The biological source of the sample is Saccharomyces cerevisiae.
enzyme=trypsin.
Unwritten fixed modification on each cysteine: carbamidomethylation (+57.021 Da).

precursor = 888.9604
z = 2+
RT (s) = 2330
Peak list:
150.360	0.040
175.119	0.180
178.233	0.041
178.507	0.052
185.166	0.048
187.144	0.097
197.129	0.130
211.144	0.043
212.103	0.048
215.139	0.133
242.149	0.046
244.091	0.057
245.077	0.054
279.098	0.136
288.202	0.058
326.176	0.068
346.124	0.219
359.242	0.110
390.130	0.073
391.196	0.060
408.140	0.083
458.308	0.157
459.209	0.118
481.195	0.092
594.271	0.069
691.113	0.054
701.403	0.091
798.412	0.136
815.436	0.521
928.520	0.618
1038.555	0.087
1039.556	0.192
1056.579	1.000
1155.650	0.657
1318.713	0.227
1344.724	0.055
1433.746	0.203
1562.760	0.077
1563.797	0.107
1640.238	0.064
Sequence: LTEDYVQINNEVALR, 0.99
PTMs: none | Chemical formula: C77H125N21O27 | Mass error: +0.5 ppm | Backbone bonds with an ion: 11 of 14 | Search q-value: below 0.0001 | Taxon: Saccharomyces cerevisiae
Labelled peaks:
y1 175.119
a2 187.144
b2-18 197.129
b2 215.139
QI internal 242.149
NE internal 244.091
ED internal 245.077
DY internal 279.098
y2 288.202
TED internal 346.124
y3 359.242
EDY-18 internal 390.130
YVQ internal 391.196
EDY internal 408.140
y4 458.308
b4 459.209
y7-17 798.412
y7 815.436
y8 928.520
y9-17 1039.556
y9 1056.579
y10 1155.650
y11 1318.713
y12 1433.746